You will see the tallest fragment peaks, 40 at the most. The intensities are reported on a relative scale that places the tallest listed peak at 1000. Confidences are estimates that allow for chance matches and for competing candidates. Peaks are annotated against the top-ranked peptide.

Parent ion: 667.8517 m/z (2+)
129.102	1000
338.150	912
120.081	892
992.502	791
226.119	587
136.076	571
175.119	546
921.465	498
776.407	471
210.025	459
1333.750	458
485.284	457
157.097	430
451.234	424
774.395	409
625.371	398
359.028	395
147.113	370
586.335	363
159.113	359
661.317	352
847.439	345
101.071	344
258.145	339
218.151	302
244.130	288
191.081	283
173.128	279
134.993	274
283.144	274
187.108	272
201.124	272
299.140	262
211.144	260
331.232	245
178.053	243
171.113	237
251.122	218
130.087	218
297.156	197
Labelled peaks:
- y1 +K, 147.113
- y6, 661.317
- y7 +L, 774.395
- y8 +F, 921.465
- y9 +A, 992.502
- b2 +GV, 157.097
- b3 +S, 244.130
- y1-NH3, 130.087
- y2-NH3, 187.108
- b3-H2O, 226.119
- a2, 129.102
- SVA internal, 258.145
- Imm-F, 120.081
Putative IDs: {"GVSVAFLDNDLGK": "confident"}
Mods: none
Precursor mass error: +0.8 ppm
Bond coverage: 7 of 12
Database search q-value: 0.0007
Protein match: 26S proteasome regulatory subunit RPN7 (RPN7, Q06103)
Location: 358-370
Organism: Saccharomyces cerevisiae
Neutral mass: 1333.689 Da
Peptide ends: one end was not made by the enzyme

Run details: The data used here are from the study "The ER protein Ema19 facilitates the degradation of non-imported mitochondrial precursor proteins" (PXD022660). The study covers Chlamydomonas reinhardtii and Saccharomyces cerevisiae. The sample: material: cell lysate; medium: full medium with 2% glucose; extract: GFP-Trap co-immunoprecipitation, on-bead tryptic digest. The peptides come from proteins digested with trypsin. Measurements were performed with Q Exactive HF as the instrument. Processing: isotope clusters collapsed and converted to charge 1; other peaks left as measured.